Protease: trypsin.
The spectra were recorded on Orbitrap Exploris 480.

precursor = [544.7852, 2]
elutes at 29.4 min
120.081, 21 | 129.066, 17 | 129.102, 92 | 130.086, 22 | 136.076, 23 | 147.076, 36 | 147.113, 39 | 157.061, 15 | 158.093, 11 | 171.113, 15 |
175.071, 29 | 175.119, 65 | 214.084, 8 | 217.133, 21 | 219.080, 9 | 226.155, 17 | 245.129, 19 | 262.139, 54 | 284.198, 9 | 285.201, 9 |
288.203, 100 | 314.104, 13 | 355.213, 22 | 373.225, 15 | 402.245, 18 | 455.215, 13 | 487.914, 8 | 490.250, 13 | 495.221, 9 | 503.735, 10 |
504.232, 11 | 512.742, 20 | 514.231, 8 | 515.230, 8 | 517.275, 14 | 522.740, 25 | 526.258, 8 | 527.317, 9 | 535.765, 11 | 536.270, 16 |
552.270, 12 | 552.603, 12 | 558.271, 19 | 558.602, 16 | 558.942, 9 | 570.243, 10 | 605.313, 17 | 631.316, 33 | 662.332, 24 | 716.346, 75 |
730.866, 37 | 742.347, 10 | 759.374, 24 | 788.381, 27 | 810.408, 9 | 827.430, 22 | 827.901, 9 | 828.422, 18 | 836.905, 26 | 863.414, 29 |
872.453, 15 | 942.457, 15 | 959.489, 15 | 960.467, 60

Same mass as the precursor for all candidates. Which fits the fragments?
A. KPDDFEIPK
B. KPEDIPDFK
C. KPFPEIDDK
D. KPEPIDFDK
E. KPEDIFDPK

Option C.

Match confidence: secure
Ion assignments: 120.08 = imm(F), 129.10 = y1-H2O, 130.09 = y1-NH3, 147.11 = y1, 226.16 = b2, 262.14 = y2, 355.21 = b3-H2O, 373.23 = b3, 455.22 = PEID internal, 490.25 = y4, 536.27 = parent-NH3 2+, 570.24 = PEIDD internal, 716.35 = y6, 810.41 = b7-NH3, 827.43 = b7, 863.41 = y7, 942.46 = b8, 960.47 = y8